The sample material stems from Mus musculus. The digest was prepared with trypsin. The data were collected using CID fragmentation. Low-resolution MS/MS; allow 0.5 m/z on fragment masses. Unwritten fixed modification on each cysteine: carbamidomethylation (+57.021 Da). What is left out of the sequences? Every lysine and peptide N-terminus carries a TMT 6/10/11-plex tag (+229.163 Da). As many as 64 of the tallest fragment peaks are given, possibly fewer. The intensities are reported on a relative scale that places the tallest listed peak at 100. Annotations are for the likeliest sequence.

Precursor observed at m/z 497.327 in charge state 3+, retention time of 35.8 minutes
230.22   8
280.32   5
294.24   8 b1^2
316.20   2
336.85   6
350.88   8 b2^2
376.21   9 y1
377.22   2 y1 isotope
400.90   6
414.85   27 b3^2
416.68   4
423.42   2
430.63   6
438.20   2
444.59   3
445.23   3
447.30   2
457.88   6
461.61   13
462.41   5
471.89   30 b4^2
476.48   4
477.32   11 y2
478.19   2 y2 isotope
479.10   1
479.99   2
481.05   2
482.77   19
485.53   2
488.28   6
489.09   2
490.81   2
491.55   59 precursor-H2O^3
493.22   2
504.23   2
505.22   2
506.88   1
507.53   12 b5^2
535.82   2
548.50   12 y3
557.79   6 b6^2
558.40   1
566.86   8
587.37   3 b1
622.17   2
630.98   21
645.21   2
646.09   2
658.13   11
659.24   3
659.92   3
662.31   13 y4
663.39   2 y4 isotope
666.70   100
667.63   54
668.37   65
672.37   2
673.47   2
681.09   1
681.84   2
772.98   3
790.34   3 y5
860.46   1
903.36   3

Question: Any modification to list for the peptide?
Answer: No, none to report.

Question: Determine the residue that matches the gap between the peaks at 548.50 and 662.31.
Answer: Gap 113.81: asparagine (N), residue mass 114.04.

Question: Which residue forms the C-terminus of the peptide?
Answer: Lysine, symbol K.

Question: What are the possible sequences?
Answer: KLQNATK
Confidence in the match: 90%
Other possibilities: KLQNTAK 5%
More than one sequence is compatible with the scan.

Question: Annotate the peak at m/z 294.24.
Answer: Peak at m/z 294.24, assigned b1^2: the first residue (K), charge 2+.

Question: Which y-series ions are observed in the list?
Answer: y1, y2, y3, y4 and y5.